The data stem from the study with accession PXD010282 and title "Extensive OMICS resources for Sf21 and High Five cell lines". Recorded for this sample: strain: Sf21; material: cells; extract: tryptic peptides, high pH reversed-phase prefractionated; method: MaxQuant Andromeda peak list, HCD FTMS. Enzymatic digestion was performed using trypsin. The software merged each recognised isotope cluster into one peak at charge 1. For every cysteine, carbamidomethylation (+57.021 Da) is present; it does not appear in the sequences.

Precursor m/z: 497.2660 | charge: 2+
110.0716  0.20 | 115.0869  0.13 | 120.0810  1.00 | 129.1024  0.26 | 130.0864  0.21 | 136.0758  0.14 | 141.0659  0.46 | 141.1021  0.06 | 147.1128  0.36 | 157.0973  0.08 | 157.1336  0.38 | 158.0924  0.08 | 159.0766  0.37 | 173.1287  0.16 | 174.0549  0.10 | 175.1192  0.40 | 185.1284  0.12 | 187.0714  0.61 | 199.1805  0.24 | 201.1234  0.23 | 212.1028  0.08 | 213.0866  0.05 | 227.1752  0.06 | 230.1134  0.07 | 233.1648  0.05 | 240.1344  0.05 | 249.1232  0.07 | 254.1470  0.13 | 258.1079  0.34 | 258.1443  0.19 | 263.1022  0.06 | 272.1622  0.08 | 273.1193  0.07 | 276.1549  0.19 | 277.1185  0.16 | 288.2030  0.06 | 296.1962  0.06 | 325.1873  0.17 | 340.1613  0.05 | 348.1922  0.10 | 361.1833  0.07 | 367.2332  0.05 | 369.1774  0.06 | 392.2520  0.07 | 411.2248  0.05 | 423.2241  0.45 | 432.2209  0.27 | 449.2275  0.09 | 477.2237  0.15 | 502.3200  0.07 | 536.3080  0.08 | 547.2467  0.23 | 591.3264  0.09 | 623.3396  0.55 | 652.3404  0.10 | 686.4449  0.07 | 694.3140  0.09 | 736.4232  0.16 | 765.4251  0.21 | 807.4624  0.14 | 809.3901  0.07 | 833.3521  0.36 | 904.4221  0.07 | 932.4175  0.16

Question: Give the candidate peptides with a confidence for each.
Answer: ADAISIFEK
Probability: 99%
Close rivals: nothing close

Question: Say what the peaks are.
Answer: 120.08 [imm F], 129.10 [y1-H2O], 130.09 [y1-NH3], 147.11 [y1], 157.13 [internal AI-CO], 159.08 [a2], 173.13 [internal IS-CO], 185.13 [internal AI], 187.07 [b2], 201.12 [internal IS], 230.11 [a3], 249.12 [internal FE-CO], 258.11 [b3], 258.14 [y2-H2O], 272.16 [internal AIS], 276.15 [y2], 277.12 [internal FE], 348.19 [internal SIF], 423.22 [y3], 536.31 [y4], 623.34 [y5], 736.42 [y6], 807.46 [y7]

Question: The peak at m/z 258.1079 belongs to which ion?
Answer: That's b3 at m/z 258.1079, in other words the first 3 residues (ADA), charge 1+.